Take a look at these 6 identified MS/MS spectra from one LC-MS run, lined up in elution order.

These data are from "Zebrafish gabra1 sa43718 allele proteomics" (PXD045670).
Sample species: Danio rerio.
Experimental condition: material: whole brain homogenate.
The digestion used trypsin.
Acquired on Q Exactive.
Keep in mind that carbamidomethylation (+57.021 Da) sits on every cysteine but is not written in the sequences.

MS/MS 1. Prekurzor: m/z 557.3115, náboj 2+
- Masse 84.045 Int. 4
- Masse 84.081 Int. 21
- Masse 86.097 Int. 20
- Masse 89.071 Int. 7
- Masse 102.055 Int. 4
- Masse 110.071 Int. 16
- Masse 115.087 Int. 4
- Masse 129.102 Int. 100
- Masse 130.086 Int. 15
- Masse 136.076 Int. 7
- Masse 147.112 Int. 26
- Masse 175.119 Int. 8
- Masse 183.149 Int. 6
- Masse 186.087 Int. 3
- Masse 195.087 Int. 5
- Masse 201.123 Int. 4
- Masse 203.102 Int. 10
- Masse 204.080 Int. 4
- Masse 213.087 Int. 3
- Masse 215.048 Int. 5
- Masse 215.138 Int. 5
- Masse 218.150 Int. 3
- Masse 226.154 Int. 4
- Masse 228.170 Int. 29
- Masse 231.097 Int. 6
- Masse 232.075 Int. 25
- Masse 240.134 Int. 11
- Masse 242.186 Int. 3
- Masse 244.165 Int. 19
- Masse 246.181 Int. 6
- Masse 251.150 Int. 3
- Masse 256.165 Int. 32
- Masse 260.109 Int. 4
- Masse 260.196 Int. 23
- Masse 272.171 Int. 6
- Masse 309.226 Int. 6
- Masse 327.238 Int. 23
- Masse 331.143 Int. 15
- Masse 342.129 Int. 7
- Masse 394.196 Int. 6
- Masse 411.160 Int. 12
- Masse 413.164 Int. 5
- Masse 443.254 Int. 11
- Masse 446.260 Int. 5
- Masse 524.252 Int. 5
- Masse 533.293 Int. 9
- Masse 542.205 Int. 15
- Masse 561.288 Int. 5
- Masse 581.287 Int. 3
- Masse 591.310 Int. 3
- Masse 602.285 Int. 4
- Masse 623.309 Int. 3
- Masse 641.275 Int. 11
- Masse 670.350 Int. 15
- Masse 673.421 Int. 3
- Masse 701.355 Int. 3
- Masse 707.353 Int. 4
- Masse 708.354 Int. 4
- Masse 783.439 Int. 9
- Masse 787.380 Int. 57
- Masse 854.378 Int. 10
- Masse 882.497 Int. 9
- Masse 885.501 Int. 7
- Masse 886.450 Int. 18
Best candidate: VKVPEDAEVK
Chance of being right: 0.99
Assigned peaks: 129.102 is y1-H2O | 787.380 is y7 | 228.170 is b2 | 147.112 is y1 | 327.238 is b3 | 84.081 is imm(K-NH3) | 886.450 is y8 | 542.205 is int(PEDAE) | 130.086 is y1-NH3 | 641.275 is int(PEDAEV) | 342.129 is int(PED) | 246.181 is y2 | 394.196 is y7²⁺ | 309.226 is b3-H2O | 446.260 is y4 | 413.164 is int(PEDA) | 561.288 is y5 | 84.045 is imm(E-H2O) | 102.055 is imm(E)
Likely interfering peptide: ACVIHGTDLK (2+), giving 232.075 is b2 | 260.196 is y2 | 331.143 is b3 | 533.293 is y5 | 581.287 is b5 | 670.350 is y6 | 783.439 is y7 | 854.378 is b8 | 882.497 is y8

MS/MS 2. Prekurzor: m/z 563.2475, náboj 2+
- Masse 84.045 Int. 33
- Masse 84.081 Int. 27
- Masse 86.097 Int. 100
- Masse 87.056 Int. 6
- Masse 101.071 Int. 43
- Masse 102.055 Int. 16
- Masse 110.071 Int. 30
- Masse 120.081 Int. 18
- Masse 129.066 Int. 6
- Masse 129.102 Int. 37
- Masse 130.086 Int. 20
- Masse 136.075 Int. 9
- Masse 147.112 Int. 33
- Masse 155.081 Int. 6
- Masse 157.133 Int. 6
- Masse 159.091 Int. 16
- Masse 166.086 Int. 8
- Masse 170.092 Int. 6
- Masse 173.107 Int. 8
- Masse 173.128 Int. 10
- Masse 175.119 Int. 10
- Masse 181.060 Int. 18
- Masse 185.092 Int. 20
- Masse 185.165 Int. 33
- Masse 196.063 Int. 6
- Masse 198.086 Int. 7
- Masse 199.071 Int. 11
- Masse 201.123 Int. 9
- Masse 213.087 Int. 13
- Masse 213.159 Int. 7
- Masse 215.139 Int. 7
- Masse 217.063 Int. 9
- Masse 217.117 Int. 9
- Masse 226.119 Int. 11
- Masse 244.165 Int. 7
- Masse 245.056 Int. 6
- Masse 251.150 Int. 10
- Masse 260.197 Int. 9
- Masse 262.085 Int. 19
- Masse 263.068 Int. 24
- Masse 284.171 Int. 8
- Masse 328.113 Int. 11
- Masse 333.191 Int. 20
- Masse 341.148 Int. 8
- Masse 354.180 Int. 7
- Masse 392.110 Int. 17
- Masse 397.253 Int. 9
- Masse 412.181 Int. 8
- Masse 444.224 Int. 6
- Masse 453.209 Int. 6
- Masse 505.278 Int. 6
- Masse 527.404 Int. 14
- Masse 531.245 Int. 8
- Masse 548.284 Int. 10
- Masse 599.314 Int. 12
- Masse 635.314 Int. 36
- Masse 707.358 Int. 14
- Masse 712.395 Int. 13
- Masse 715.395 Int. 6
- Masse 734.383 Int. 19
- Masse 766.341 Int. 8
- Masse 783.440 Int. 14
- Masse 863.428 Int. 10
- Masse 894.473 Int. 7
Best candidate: M[Oxidation]DEVSSQWK
Chance of being right: 0.99
Assigned peaks: 101.071 is imm(Q) | 129.102 is y1-H2O | 635.314 is y5 | 147.112 is y1 | 84.045 is imm(E-H2O) | 84.081 is imm(K-NH3) | 263.068 is b2 | 333.191 is y2 | 130.086 is y1-NH3 | 734.383 is y6 | 392.110 is b3 | 102.055 is imm(E) | 159.091 is imm(W) | 328.113 is b3-CH4SO | 199.071 is b2-CH4SO | 548.284 is y4 | 863.428 is y7 | 531.245 is parent-CH4SO²⁺ | 245.056 is b2-H2O | 444.224 is y3-NH3

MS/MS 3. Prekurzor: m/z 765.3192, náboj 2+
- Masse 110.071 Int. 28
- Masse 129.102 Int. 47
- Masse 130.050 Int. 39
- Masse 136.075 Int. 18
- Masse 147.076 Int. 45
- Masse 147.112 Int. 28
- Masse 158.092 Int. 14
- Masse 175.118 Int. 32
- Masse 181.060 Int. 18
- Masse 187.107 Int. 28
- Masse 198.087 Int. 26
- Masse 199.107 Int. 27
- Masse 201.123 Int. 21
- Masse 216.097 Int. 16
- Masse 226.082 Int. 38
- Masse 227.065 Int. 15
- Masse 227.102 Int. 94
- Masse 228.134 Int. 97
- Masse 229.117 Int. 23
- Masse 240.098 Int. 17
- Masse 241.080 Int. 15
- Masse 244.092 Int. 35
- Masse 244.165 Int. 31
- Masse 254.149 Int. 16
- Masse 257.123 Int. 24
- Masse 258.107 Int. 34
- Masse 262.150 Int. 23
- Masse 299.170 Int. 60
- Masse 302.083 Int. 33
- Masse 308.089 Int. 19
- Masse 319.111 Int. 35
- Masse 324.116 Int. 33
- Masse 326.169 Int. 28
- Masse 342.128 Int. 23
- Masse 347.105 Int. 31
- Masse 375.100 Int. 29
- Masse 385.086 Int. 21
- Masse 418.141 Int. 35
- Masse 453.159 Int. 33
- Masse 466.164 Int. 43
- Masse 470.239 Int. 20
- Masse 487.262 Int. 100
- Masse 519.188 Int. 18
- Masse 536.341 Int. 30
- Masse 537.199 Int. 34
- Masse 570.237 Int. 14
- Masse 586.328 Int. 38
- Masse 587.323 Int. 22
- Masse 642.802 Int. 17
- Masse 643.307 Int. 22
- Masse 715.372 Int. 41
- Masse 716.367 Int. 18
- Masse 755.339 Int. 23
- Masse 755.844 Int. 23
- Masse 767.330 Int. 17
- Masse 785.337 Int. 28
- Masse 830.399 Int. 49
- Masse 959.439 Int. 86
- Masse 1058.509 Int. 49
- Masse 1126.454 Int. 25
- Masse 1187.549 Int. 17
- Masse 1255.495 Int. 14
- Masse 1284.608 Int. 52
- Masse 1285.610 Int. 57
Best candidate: LTWHSCPEDEQQ
Chance of being right: 0.90
Assigned peaks: 147.076 is y1 | 130.050 is y1-NH3 | 258.107 is y2-NH3 | 110.071 is imm(H) | 785.337 is b6 | 1126.454 is b9 | 257.123 is y2-H2O | 767.330 is b6-H2O | 1255.495 is b10
Likely interfering peptide: QDPEVEDEVPNTR (2+), giving 175.118 is y1 | 244.092 is b2 | 487.262 is y4 | 586.328 is y5 | 715.372 is y6 | 830.399 is y7 | 959.439 is y8 | 1058.509 is y9 | 1187.549 is y10 | 1284.608 is y11

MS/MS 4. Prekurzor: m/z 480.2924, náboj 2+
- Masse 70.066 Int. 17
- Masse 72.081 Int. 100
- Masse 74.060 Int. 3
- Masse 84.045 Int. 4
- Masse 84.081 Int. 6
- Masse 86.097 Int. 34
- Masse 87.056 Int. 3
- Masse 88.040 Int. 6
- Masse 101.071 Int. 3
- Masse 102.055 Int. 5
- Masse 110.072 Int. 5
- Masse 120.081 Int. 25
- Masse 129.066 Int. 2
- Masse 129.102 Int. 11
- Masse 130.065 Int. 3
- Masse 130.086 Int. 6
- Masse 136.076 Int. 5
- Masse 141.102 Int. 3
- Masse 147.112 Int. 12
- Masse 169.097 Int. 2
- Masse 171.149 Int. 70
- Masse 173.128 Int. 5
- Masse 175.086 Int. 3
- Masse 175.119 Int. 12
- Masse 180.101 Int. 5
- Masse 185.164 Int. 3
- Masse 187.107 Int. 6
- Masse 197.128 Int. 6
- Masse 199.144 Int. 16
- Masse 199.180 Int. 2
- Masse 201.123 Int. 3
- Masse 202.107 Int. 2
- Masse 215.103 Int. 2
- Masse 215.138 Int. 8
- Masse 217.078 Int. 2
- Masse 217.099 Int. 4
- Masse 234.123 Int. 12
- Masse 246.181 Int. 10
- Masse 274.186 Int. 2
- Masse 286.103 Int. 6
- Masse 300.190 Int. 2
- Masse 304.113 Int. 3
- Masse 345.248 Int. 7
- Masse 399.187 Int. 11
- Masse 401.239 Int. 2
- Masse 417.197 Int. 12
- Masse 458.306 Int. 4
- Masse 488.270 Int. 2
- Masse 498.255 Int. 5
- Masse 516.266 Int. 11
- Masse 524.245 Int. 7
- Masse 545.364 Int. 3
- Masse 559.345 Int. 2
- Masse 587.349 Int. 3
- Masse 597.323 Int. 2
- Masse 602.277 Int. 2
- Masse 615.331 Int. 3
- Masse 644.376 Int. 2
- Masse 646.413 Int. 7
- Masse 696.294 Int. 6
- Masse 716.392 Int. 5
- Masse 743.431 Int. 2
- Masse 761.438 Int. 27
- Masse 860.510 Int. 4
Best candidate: VVDTSLVVK
Chance of being right: 0.99
Assigned peaks: 72.081 is imm(V) | 171.149 is a2 | 86.097 is imm(L/I) | 761.438 is y7 | 199.144 is b2 | 147.112 is y1 | 417.197 is int(DTSL) | 129.102 is y1-H2O | 246.181 is y2 | 646.413 is y6 | 345.248 is y3 | 84.081 is imm(K-NH3) | 88.040 is imm(D) | 187.107 is int(VD-CO) | 286.103 is int(DTS-H2O) | 130.086 is y1-NH3 | 173.128 is int(SL-CO) | 860.510 is y8 | 304.113 is int(DTS) | 201.123 is int(SL) | 74.060 is imm(T) | 545.364 is y5 | 615.331 is b6 | 743.431 is y7-H2O | 215.103 is int(VD) | 401.239 is int(TSLV) | 597.323 is b6-H2O | 300.190 is int(SLV)

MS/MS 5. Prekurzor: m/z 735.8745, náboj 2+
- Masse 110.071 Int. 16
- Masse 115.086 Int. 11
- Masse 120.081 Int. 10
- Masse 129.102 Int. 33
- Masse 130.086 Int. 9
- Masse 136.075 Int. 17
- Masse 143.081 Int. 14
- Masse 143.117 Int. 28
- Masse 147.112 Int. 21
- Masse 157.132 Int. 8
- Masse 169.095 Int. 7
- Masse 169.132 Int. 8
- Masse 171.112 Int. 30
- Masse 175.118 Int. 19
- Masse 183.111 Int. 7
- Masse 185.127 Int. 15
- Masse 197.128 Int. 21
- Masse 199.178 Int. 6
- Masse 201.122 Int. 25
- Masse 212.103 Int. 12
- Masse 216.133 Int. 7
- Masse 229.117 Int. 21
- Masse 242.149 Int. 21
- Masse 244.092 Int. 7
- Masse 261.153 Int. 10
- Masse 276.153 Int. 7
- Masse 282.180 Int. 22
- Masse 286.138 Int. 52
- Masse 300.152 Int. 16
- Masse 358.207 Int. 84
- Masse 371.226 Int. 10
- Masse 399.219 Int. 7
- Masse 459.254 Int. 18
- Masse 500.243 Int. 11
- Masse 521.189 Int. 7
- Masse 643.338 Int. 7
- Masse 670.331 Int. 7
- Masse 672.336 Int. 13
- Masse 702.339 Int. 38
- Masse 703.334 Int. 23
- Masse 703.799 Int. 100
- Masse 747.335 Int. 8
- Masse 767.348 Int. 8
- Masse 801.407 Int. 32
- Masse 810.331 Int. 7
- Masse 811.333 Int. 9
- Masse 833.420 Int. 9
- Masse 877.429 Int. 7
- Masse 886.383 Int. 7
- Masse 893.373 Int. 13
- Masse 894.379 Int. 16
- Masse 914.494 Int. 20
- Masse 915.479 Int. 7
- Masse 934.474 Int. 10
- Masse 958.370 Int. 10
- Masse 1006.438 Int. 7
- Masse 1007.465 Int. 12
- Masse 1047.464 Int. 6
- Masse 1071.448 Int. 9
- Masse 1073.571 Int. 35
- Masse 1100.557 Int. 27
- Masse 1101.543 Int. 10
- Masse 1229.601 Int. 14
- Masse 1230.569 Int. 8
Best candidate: AAVEGELVNETPGGK
Chance of being right: 0.99
Assigned peaks: 358.207 is y4 | 286.138 is int(VEG) | 702.339 is y7 | 129.102 is y1-H2O | 801.407 is y8 | 1100.557 is y11 | 242.149 is b3 | 147.112 is y1 | 914.494 is y9 | 459.254 is y5 | 300.152 is int(AVE) | 143.081 is b2 | 1229.601 is y12 | 212.103 is int(PGG) | 115.086 is a2 | 261.153 is y3 | 130.086 is y1-NH3

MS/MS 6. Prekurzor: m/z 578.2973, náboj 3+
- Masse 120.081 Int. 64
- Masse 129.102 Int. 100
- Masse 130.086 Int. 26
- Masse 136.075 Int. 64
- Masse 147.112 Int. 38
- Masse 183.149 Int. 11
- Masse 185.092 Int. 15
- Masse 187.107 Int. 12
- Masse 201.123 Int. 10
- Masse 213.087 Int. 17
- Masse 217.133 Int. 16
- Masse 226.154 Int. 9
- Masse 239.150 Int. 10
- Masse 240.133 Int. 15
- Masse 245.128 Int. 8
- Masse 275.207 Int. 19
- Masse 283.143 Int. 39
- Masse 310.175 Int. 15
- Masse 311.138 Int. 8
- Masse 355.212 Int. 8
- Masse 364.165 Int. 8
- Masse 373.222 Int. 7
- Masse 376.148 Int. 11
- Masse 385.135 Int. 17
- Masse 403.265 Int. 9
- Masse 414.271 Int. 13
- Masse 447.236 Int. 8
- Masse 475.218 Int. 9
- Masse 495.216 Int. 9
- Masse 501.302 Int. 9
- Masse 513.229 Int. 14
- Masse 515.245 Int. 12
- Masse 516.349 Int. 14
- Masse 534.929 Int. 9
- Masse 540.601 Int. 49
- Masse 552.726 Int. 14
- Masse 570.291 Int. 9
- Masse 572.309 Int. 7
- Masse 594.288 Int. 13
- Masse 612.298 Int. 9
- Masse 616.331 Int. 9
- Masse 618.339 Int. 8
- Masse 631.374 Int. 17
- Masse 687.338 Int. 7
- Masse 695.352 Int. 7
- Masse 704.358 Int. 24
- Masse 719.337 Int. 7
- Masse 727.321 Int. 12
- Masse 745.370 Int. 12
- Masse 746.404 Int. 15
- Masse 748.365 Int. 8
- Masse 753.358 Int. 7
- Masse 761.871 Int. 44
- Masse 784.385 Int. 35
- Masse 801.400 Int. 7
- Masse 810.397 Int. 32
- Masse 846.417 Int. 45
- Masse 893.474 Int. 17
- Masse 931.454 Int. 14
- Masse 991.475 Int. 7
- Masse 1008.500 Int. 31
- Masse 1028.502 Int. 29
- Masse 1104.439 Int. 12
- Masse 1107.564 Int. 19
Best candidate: IPDGDKVDFDDIQKK
Chance of being right: 0.99
Assigned peaks: 129.102 is y1-H2O | 120.081 is imm(F) | 540.601 is y14³⁺ | 761.871 is y13²⁺ | 147.112 is y1 | 810.397 is y14²⁺ | 1008.500 is y8 | 130.086 is y1-NH3 | 704.358 is y12²⁺ | 275.207 is y2 | 1107.564 is y9 | 385.135 is int(PDGD) | 631.374 is y5 | 893.474 is y7 | 746.404 is y6 | 516.349 is y4 | 513.229 is int(PDGDK) | 183.149 is a2 | 612.298 is int(PDGDKV) | 403.265 is y3 | 618.339 is y10²⁺ | 447.236 is y7²⁺ | 801.400 is y14-H2O²⁺ | 695.352 is y12-H2O²⁺ | 991.475 is y8-NH3 | 753.358 is y13-NH3²⁺
Likely interfering peptide: FYTEDSPGLK (2+), giving 311.138 is b2 | 414.271 is y4 | 501.302 is y5 | 616.331 is y6 | 745.370 is y7 | 846.417 is y8